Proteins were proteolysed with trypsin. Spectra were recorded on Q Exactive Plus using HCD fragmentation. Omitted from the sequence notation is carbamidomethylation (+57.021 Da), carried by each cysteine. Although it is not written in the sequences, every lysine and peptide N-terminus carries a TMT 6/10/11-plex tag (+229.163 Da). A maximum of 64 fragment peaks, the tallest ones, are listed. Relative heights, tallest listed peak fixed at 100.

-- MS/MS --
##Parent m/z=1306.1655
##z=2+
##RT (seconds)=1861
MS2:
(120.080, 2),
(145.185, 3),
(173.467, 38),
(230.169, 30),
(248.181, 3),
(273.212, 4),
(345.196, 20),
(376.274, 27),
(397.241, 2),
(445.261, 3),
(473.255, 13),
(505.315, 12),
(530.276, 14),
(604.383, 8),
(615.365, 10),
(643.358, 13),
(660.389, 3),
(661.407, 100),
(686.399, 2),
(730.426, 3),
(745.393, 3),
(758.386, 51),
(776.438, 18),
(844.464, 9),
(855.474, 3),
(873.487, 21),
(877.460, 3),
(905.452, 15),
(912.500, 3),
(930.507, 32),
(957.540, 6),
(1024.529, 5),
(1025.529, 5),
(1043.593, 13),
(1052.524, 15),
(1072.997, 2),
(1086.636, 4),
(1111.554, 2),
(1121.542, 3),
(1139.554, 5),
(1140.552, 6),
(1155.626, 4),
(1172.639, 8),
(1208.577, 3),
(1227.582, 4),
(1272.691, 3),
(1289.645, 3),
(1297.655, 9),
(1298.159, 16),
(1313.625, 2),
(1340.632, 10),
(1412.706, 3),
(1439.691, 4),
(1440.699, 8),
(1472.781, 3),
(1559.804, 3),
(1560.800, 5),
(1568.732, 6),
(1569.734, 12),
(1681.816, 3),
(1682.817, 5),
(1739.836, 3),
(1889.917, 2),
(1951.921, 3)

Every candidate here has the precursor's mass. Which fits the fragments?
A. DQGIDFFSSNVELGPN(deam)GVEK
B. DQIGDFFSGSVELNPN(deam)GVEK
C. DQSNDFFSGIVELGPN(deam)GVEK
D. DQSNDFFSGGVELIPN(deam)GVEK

A, DQGIDFFSSNVELGPN(deam)GVEK.

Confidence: 0.99
Peak labels: {"Imm-F": 120.08, "tag ion": 230.17, "b1+": 345.20, "y1+": 376.27, "a2+": 445.26, "b2+": 473.26, "y2+": 505.32, "b3+": 530.28, "y3+": 604.38, "a4+": 615.37, "b4+": 643.36, "y4+": 661.41, "b5+": 758.39, "y5+": 776.44, "y6-H2O+": 855.47, "y6+": 873.49, "a6+": 877.46, "b6+": 905.45, "y7-H2O+": 912.50, "y7+": 930.51, "a7+": 1024.53, "a7+ M+1": 1025.53, "y8+": 1043.59, "b7+": 1052.52, "a8+": 1111.55, "b8-H2O+": 1121.54, "b8+": 1139.55, "b8+ M+1": 1140.55, "y9+": 1172.64, "b9-H2O+": 1208.58, "p-NH3++": 1297.66, "p-NH3++ M+1": 1298.16, "b10+": 1340.63, "b11+": 1439.69, "b11+ M+1": 1440.70, "y12+": 1472.78, "y13+": 1559.80, "y13+ M+1": 1560.80, "b12+": 1568.73, "b13+": 1681.82, "b13+ M+1": 1682.82, "y16-NH3+": 1951.92}